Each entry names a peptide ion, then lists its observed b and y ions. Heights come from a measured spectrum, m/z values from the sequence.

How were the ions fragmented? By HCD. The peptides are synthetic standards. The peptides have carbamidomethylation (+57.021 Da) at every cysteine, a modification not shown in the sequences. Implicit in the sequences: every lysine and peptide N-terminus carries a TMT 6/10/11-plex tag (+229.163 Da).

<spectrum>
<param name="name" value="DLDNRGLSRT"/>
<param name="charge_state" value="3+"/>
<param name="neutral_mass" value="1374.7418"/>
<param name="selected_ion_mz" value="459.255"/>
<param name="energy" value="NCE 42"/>
<mz>573.308 345.197 533.304 458.281 402.228 363.199 687.351 516.283 476.283 450.740 550.799 422.230 120.066 507.283 276.167 459.741</mz>
<intensity>100 79 41 36 30 18 15 14 11 10 10 9 7 7 3 2</intensity>
<ann>"b(3)" "b(1)" "y(5)" "b(2)" "y(7)(2+)" "y(3)" "b(4)" "y(9)(2+)" "y(4)" "b(6)(2+)" "b(8)(2+)" "b(5)(2+)" "y(1)" "b(7)(2+)" "y(2)" "y(8)(2+)"</ann>
</spectrum>

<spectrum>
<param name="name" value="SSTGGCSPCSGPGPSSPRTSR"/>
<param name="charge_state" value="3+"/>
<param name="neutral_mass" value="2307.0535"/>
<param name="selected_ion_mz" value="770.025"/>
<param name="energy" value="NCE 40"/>
<mz>866.388 779.356 619.325 175.119 521.275 721.844 562.303 549.786 505.282 317.202 363.199 1067.478 1267.524 308.680 404.234 1123.471 765.360 996.437 262.151 593.302 1041.544 1210.503 444.238 616.353 902.397 1098.565 352.196 887.469 944.491 873.886 1185.597 952.921 472.749 973.438 1345.628 1421.599 1442.681 703.385</mz>
<intensity>100 68 50 38 38 28 25 22 19 18 18 18 17 16 15 13 12 12 11 11 11 11 10 9 9 8 7 7 7 6 6 5 4 3 3 3 3 2</intensity>
<ann>"b(7)" "b(6)" "b(5)" "y(1)" "y(10)(2+)" "y(14)(2+)" "b(4)" "y(11)(2+)" "b(3)" "b(1)" "y(3)" "b(20)(2+)" "b(11)" "y(5)(2+)" "b(2)" "b(9)" "y(15)(2+)" "y(20)(2+)" "y(2)" "y(12)(2+)" "y(10)" "b(10)" "y(8)(2+)" "y(5)" "y(18)(2+)" "y(11)" "y(6)(2+)" "y(8)" "y(9)" "y(17)(2+)" "y(12)" "y(19)(2+)" "y(9)(2+)" "b(18)(2+)" "y(13)" "b(13)" "y(14)" "y(6)"</ann>
</spectrum>

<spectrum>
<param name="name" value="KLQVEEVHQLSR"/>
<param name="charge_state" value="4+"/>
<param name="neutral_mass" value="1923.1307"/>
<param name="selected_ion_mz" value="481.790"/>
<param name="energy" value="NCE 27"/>
<mz>593.366 503.294 642.900 320.680 370.214 474.622 528.845 375.235 517.308 640.353 414.789 464.323 175.119 262.151 711.429</mz>
<intensity>100 56 52 33 33 22 22 19 15 15 7 7 4 4 4</intensity>
<ann>"b(6)(2+)" "y(4)" "b(7)(2+)" "y(5)(2+)" "y(6)(2+)" "b(8)(3+)" "b(5)(2+)" "y(3)" "b(9)(3+)" "y(5)" "b(3)(2+)" "b(4)(2+)" "y(1)" "y(2)" "b(8)(2+)"</ann>
</spectrum>

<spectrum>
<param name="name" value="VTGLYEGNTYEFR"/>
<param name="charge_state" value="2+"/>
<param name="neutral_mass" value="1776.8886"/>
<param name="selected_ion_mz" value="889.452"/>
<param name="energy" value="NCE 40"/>
<mz>322.187 600.392 175.119 329.239 487.308 763.455 886.405 430.286 892.498 949.519 1063.562 1449.664 614.293 1178.511 451.230 715.341 1348.617 1015.448 829.384 1164.610 1291.595 725.336 1327.673</mz>
<intensity>100 83 82 76 66 42 34 33 25 19 16 13 12 10 9 9 9 7 4 4 3 1 1</intensity>
<ann>"y(2)" "b(4)" "y(1)" "b(1)" "b(3)" "b(5)" "y(7)" "b(2)" "b(6)" "b(7)" "b(8)" "y(12)" "y(4)" "y(9)" "y(3)" "y(5)" "y(11)" "y(8)" "y(6)" "b(9)" "y(10)" "y(12)(2+)" "b(10)"</ann>
</spectrum>